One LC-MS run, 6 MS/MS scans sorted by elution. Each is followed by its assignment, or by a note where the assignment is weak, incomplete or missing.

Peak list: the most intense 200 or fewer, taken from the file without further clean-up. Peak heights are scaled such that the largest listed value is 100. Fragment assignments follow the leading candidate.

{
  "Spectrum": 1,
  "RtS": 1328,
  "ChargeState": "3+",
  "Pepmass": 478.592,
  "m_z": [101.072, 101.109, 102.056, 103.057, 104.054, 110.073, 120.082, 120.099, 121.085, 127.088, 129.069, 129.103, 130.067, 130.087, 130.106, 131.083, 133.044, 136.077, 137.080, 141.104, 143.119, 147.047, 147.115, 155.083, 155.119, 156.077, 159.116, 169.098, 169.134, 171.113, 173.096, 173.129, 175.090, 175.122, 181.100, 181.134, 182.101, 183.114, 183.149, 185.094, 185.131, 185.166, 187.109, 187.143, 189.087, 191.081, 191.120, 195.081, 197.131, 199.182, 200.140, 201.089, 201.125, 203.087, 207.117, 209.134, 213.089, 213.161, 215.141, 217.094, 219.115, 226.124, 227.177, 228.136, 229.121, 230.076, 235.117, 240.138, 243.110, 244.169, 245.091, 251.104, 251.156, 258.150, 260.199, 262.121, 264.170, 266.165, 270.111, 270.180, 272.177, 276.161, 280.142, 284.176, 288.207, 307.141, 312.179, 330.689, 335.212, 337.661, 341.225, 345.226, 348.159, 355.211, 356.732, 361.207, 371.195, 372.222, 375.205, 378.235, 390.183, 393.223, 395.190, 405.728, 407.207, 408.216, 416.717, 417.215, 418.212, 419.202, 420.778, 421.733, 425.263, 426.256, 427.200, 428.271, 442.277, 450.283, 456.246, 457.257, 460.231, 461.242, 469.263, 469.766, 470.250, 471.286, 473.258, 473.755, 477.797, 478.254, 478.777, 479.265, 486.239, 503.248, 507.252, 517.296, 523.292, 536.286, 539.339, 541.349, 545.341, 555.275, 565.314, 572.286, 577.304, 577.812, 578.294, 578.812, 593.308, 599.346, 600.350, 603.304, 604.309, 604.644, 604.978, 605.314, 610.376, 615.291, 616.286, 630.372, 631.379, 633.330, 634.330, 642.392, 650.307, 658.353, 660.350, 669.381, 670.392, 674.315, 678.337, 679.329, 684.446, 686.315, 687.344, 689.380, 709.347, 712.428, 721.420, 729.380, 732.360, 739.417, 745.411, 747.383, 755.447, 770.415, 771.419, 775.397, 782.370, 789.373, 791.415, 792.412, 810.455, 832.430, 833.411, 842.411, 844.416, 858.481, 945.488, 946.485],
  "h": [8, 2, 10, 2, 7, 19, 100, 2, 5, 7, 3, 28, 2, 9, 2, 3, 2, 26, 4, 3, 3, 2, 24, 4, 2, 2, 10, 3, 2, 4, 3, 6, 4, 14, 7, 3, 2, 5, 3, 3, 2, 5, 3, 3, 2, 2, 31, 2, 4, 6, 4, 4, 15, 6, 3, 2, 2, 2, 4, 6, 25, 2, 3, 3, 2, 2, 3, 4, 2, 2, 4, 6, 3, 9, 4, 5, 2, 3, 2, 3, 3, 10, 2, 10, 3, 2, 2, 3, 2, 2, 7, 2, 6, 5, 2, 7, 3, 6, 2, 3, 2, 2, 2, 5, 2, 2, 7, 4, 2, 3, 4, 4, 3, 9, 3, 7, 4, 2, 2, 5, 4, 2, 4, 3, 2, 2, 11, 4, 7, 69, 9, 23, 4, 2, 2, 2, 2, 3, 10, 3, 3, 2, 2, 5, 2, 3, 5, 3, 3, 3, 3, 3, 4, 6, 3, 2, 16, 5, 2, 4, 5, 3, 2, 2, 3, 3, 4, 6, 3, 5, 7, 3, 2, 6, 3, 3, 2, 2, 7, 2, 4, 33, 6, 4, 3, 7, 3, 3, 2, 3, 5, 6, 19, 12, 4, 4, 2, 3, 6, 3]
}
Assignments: y1 175.122, y2 288.207, y4 545.341, y5^2 330.689, y6 775.397, y7 832.430, y7^2 416.717, y8 945.488, y8^2 473.258, b2 262.121, b3 390.183, y3-17^2 200.140, y4-18^2 264.170, y10-18^2 577.812, b2-17 245.091, immonium Q 101.072, immonium K 101.109, immonium E 102.056, immonium F 120.082, immonium F 13C 121.085, y7^2 13C 417.215, y8^2 13C 473.755, y8 13C 946.485
Top candidate: FNQVLGDDEKLR, 99%
Molecular formula: C62H100N18O21; Protein match: Sister chromatid cohesion protein PDS5 homolog A (PDS5A, Q29RF7); Organism: Homo sapiens; Order not shown by the fragments: F1-N2, E9-K10

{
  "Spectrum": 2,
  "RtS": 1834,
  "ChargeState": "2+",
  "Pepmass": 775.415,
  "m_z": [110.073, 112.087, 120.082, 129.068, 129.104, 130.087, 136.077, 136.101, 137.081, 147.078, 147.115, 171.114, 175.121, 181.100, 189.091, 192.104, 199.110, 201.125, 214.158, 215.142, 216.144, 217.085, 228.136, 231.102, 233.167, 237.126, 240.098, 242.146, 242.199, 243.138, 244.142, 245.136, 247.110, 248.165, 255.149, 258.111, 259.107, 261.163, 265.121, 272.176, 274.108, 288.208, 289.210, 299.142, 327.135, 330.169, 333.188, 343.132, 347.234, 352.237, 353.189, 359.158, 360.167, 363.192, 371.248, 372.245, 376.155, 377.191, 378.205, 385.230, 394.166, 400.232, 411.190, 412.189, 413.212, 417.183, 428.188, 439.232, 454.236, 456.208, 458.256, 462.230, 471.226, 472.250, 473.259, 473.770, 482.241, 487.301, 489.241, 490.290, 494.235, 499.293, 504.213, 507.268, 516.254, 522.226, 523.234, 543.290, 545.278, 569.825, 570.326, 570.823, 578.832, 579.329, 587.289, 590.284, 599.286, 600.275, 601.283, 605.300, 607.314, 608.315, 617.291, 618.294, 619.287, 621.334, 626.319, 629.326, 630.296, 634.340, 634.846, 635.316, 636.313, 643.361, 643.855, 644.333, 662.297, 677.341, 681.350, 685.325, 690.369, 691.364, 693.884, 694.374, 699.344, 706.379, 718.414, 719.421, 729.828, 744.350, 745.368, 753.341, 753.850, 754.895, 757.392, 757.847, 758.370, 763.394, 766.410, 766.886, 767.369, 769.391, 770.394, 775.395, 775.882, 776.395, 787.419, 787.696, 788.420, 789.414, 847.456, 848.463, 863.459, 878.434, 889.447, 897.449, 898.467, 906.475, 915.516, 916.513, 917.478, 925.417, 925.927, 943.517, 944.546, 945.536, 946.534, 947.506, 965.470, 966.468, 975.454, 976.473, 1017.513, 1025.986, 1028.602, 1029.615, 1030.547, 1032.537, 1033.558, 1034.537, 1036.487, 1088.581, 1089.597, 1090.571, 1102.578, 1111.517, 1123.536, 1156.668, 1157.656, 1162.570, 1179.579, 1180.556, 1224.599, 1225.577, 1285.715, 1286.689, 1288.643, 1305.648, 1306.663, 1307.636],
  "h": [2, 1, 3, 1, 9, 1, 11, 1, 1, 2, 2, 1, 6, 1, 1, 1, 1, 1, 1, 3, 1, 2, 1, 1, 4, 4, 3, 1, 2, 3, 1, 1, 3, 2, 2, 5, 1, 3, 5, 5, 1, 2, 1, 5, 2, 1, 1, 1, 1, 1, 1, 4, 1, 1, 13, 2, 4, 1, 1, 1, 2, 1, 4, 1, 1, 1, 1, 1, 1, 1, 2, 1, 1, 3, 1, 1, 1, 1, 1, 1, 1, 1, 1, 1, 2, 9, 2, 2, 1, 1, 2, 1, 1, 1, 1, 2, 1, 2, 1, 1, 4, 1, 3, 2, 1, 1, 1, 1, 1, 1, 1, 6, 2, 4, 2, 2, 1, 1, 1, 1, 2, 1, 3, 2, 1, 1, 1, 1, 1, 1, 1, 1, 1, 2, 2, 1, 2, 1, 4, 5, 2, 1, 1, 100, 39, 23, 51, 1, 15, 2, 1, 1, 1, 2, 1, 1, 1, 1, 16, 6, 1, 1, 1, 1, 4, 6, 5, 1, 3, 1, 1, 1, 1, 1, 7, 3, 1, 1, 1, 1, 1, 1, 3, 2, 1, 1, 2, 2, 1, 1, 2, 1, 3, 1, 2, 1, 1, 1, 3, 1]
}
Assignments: y1 175.121, y2 272.176, y3 371.248, y5 543.290, y6 690.369, y7 787.419, y8 915.516, y8^2 458.256, y9 1028.602, y10 1156.668, y10^2 578.832, y11 1285.715, y11^2 643.361, y12^2 693.884, b2 265.121, b3 394.166, b4 522.226, b5 635.316, b6 763.394, b10 1179.579, b10^2 590.284, y2-17 255.149, y7-17 770.394, y10-18^2 569.825, y10-17^2 570.326, y11-18^2 634.340, b2-18 247.110, b3-18 376.155, b4-18 504.213, b5-18 617.291, b10-17 1162.570, a2 237.126, a4 494.235, a5 607.314, p-18^2 766.410, p-17^2 766.886, TE internal 231.102, EQ internal 258.111, TEQ internal 359.158, PFGD internal 417.183, EQLK internal 499.293, PFGDV internal 516.254, immonium R-17 112.087, immonium F 120.082, immonium Y 136.077, immonium Y 13C 137.081, b4 13C 523.234, y10-17^2 13C 570.823, y10^2 13C 579.329, a5 13C 608.315, b5-18 13C 618.294, y11-18^2 13C 634.846, y7 13C 788.420, y8 13C 916.513
Top candidate: YTEQLKPFGDVPR, 99%
Molecular formula: C71H108N18O21; Protein match: Glypican-4 (GPC4, O75487); Organism: Homo sapiens; Order not shown by the fragments: G9-D10
Apparently also in the isolation window: YYTSASGDEMVSLK, 2+, precursor 775.87. Ions: y1 147.115, y3 347.234, b3 428.188, y8 878.434, y9 965.470, y12 1224.599

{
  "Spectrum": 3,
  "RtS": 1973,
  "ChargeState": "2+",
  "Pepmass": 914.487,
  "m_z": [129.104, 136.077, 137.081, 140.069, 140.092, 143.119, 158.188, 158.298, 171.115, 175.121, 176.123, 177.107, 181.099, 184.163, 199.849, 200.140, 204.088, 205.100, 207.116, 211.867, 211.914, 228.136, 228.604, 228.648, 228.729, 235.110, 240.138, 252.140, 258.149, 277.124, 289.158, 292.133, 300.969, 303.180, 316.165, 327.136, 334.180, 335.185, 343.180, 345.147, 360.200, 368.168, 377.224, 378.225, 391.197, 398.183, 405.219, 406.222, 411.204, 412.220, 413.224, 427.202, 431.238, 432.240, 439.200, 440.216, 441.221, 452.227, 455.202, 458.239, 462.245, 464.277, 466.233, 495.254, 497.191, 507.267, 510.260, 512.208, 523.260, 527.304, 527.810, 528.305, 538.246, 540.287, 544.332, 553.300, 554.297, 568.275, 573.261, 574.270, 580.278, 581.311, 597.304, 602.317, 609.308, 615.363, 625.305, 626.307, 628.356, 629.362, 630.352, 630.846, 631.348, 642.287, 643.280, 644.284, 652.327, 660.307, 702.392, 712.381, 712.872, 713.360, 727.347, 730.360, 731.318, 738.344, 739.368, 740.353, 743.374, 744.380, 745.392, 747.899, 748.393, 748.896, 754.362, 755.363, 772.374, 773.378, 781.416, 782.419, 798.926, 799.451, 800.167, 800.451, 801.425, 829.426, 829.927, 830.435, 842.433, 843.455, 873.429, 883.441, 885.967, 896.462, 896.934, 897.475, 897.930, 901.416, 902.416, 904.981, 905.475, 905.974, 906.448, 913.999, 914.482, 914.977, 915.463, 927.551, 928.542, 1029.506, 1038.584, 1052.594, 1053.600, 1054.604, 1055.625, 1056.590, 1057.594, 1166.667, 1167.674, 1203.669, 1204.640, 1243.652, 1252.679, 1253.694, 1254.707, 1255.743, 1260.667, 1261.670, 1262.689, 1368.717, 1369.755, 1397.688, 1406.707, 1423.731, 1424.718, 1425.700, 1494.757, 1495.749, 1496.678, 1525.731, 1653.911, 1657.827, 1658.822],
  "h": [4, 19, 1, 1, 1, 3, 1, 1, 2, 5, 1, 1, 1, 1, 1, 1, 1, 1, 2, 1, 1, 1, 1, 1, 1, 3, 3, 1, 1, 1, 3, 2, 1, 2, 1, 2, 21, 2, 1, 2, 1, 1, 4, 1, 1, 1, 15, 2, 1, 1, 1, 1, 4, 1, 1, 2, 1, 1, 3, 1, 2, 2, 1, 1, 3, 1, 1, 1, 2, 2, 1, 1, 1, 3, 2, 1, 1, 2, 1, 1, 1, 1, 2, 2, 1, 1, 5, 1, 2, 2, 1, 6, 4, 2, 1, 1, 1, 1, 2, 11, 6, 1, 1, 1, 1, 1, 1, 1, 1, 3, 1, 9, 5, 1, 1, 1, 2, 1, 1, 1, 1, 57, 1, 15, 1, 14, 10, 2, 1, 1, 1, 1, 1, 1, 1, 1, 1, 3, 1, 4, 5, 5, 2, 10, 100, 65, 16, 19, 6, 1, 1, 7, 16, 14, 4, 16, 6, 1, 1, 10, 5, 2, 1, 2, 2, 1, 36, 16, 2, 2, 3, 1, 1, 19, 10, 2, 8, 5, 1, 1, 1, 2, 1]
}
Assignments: y1 175.121, y2 303.180, y3 431.238, y4 544.332, y5 615.363, y6 702.392, y7 799.451, y8 927.551, y8^2 464.277, y9 1056.590, y10 1203.669, y11 1260.667, y11^2 630.846, y12 1423.731, y12^2 712.381, y13 1494.757, y13^2 747.899, y14 1657.827, y14^2 829.426, y15^2 885.967, b2 171.115, b3 334.180, b4 405.219, b5 568.275, b6 625.305, b7 772.374, b8 901.416, b9 1029.506, y4-17 527.304, y7-17 782.419, y9-18 1038.584, y11-17 1243.652, y12-17 1406.707, y13-17^2 739.368, b3-18 316.165, b7-18 754.362, a2 143.119, a4 377.224, a5 540.287, a7 744.380, p-18^2 905.475, p^2 914.482, GF internal 205.100, YA-28 internal 207.116, YA internal 235.110, EK-18 internal 240.138, EK internal 258.149, AYG internal 292.133, AYGF internal 439.200, immonium Y 136.077, immonium Y 13C 137.081, y1 13C 176.123, b3 13C 335.185, a4 13C 378.225, b4 13C 406.222, y3 13C 432.240, y4-17 13C 528.305, b6 13C 626.307, y11^2 13C 631.348, b7-18 13C 755.363, b7 13C 773.378, y7 13C 800.451, y14^2 13C 829.927, y14^2 13C2 830.435, b8 13C 902.416, p-18^2 13C 905.974, p^2 13C 914.977, y9 13C 1057.594, y11 13C 1261.670, y13 13C 1495.749, y14 13C 1658.822
Top candidate: GIYAYGFEKPSAIQQR, 99%
Molecular formula: C84H126N22O24; Order not shown by the fragments: none

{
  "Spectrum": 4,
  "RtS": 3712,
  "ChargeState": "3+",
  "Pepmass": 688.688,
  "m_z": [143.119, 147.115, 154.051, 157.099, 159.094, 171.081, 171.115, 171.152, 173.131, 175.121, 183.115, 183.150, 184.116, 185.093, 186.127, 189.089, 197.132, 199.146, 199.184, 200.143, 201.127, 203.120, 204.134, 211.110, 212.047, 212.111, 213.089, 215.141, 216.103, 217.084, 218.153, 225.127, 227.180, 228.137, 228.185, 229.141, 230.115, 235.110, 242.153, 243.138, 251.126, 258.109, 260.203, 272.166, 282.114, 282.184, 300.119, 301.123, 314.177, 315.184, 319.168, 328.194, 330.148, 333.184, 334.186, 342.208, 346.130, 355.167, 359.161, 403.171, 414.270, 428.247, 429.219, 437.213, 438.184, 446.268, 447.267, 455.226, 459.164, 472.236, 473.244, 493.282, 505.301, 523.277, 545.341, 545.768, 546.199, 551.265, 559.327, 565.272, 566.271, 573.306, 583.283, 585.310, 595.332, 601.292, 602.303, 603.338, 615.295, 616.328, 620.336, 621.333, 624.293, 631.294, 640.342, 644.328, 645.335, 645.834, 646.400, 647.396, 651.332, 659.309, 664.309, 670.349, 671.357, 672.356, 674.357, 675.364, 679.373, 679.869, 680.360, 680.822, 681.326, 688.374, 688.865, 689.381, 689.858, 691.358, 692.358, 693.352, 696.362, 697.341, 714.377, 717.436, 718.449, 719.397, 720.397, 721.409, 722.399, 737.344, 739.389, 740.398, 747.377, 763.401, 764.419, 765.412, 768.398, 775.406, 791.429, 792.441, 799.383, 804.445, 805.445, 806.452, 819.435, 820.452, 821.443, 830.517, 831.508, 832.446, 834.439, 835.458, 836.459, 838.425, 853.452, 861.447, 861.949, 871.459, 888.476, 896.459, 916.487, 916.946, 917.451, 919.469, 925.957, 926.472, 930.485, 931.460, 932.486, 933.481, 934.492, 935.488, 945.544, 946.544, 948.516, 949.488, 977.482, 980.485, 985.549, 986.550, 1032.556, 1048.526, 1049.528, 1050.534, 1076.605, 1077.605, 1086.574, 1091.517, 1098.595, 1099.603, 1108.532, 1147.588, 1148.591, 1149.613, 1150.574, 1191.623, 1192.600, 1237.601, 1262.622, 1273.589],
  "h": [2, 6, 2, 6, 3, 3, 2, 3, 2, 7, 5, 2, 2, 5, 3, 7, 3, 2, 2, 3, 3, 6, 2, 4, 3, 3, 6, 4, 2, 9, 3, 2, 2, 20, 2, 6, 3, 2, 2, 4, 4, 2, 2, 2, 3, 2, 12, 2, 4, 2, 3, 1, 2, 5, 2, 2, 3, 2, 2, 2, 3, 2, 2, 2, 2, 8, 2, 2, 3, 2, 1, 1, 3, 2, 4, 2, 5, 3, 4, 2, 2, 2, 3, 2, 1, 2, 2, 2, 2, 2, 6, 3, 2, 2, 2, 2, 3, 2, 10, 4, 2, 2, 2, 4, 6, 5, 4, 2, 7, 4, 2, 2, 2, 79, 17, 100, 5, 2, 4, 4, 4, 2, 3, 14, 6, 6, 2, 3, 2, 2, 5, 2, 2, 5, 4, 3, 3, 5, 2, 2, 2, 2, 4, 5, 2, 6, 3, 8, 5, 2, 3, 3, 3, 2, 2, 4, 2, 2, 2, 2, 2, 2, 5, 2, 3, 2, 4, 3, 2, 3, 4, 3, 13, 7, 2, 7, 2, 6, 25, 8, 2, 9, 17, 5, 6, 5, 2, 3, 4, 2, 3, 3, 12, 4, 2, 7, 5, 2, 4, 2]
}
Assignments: y1 147.115, y2 218.153, y5 505.301, y6 620.336, y7 719.397, y8 820.452, y9 980.485, y10 1108.532, y11 1237.601, b2 243.138, b5 601.292, b6 714.377, y2-18 200.143, y2-17 201.127, y10-17 1091.517, y10-18^2 545.768, y15-17^2 838.425, b2-18 225.127, b4-18 455.226, b5-18 583.283, b6-18 696.362, b6-17 697.341, a2 215.141, y7 13C 720.397
Top candidate: ELETQLLEQC[Carbamidomethyl]TVDTSVAK, 90%
Molecular formula: C86H146N22O34S; Protein match: Actin-related protein 10 (ACTR10, Q9NZ32); Organism: Homo sapiens; Order not shown by the fragments: E1-L2, E3-Q5, T14-V16
Apparently also in the isolation window: SEEWADNHLPLTDAELAR, 3+, precursor 689.67. Ions: y1 175.121, b2 217.084, b3 346.130, y5 559.327, y6 674.357, y7 775.406, y9 985.549

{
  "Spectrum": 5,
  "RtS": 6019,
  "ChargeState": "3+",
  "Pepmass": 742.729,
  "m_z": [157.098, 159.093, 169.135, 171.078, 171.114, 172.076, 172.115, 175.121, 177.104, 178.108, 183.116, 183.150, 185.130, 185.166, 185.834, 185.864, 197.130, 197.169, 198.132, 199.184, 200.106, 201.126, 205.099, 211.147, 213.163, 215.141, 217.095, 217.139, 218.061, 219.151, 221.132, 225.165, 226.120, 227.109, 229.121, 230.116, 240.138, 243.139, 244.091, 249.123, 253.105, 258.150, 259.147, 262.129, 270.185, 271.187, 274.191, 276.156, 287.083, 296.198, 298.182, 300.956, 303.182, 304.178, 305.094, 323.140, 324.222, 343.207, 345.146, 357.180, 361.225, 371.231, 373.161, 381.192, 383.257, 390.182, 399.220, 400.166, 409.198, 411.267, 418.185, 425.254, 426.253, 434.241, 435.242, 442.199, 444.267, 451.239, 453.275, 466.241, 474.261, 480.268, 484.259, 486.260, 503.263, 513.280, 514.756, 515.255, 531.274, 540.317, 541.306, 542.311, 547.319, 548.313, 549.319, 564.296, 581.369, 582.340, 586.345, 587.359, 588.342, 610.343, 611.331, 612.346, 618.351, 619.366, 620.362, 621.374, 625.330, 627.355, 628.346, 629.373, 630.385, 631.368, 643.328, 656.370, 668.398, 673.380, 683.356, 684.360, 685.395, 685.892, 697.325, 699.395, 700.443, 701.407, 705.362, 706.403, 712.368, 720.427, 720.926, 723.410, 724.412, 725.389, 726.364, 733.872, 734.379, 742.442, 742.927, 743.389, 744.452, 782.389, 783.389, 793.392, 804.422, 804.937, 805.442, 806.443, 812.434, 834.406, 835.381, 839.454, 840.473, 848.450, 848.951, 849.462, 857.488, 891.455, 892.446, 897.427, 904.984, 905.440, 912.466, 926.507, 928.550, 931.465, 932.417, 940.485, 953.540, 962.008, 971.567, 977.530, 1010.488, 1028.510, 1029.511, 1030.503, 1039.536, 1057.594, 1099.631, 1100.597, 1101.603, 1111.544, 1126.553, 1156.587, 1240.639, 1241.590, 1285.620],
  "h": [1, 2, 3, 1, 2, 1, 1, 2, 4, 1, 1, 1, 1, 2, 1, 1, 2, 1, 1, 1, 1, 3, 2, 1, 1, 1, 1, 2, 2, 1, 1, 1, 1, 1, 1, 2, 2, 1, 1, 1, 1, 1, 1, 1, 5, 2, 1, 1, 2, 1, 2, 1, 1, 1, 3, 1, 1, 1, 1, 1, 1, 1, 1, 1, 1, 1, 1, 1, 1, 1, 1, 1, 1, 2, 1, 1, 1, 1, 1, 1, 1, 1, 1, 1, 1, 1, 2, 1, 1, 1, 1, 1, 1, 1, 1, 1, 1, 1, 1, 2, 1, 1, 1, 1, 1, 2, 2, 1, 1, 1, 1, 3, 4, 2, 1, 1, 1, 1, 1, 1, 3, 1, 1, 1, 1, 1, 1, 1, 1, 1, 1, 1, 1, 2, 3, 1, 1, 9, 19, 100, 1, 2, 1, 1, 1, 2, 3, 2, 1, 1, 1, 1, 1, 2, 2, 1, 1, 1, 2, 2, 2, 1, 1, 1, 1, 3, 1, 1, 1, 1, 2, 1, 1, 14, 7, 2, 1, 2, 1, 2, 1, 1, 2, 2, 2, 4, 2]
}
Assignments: y1 175.121, y7 834.406, y8 931.465, y9 1028.510, y9^2 514.756, y10 1156.587, y11 1285.620, y11^2 643.328, y14^2 804.937, y15^2 848.450, y16^2 904.984, b2 218.061, b3 305.094, b4 418.185, b5 531.274, y9-18 1010.488, y15-18^2 839.454, b3-18 287.083, b4-18 400.166, b7-18 697.325, a4 390.182, LEK internal 371.231, PLLE internal 453.275, PLLEK internal 581.369, immonium W 159.093, y9^2 13C 515.255, y14^2 13C 805.442, y15^2 13C 848.951, y9 13C 1029.511
Top candidate: C[Carbamidomethyl]GSLLSPLLEKPPPSWSAMR, 99%
Molecular formula: C99H160N26O28S2; Protein match: DNA-directed RNA polymerase I subunit RPA2 (POLR1B, Q9H9Y6); Organism: Homo sapiens; Order not shown by the fragments: C1-G2, P7-L9, P14-M19

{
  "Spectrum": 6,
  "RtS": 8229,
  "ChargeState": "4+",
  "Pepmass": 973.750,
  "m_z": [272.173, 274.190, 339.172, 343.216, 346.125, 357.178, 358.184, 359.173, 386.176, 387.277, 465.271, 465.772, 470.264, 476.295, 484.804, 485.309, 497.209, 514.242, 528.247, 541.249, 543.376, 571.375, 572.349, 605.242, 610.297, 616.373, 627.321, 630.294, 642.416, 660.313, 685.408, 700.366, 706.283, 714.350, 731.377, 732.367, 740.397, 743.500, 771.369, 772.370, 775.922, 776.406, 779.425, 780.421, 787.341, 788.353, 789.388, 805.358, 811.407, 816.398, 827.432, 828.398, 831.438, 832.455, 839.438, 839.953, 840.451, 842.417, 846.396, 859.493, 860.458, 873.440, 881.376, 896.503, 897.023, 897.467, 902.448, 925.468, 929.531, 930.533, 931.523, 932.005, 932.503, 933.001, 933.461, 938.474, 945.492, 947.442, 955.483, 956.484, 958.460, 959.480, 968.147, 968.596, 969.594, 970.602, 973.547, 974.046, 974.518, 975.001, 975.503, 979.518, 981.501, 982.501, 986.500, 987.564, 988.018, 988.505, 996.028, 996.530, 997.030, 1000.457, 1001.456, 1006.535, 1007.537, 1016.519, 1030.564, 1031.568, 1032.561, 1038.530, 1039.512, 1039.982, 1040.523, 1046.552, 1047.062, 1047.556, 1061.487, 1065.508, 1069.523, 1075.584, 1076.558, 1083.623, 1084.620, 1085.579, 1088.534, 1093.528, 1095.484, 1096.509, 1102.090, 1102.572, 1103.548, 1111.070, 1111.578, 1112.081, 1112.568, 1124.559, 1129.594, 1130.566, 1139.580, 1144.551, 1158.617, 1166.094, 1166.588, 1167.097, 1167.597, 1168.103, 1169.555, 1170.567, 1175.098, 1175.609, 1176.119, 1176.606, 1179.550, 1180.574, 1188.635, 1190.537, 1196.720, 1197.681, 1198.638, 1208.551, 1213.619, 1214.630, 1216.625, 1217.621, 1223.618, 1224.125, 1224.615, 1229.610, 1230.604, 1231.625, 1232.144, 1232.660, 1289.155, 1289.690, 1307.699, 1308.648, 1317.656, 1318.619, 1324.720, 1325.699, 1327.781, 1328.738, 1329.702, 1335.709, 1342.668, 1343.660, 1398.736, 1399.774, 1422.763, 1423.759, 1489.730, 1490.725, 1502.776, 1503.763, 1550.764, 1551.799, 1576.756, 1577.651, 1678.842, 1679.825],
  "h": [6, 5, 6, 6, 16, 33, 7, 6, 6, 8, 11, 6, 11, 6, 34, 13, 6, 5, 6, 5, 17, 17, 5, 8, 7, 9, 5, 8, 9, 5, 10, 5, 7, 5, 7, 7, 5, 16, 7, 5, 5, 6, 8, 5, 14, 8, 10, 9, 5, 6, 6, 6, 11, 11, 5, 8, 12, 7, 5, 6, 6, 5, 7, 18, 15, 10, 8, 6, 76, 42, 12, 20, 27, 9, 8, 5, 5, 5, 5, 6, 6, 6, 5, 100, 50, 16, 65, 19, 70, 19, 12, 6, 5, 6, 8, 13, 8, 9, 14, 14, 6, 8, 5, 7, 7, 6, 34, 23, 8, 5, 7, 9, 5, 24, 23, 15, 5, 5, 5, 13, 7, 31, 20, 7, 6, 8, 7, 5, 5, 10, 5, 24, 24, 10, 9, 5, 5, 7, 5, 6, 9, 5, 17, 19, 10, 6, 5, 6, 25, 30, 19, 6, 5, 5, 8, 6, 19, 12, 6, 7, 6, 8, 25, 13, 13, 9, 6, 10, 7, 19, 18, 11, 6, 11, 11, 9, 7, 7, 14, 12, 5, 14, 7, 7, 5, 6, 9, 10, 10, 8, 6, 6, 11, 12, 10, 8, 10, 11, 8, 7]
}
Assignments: y2 274.190, y3 387.277, y5 543.376, y9 968.596, y9^2 484.804, y10 1083.623, y11 1196.720, y23^3 839.438, y28^3 982.501, b3 357.178, b4 470.264, b5 630.294, y9-17^2 476.295, y24-17^2 1307.699, b3-18 339.172, b9-18 1000.457, b3 13C 358.184, y9^2 13C 485.309, y9 13C 969.594, y9 13C2 970.602, b9-18 13C 1001.456, y10 13C 1084.620
Top candidate: DLQLC[Carbamidomethyl]SETASGVDVGGQHEWGELVQLDPQTVGVIVR, 60% / anything else, 40%

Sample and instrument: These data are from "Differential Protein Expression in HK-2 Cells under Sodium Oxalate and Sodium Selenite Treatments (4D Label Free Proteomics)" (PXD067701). Sample source (organism): Homo sapiens. Recorded for this sample: strain: HK-2; material: cells. Protein digestion was performed with trypsin. Instrument used: Q Exactive. Fragmentation used: HCD.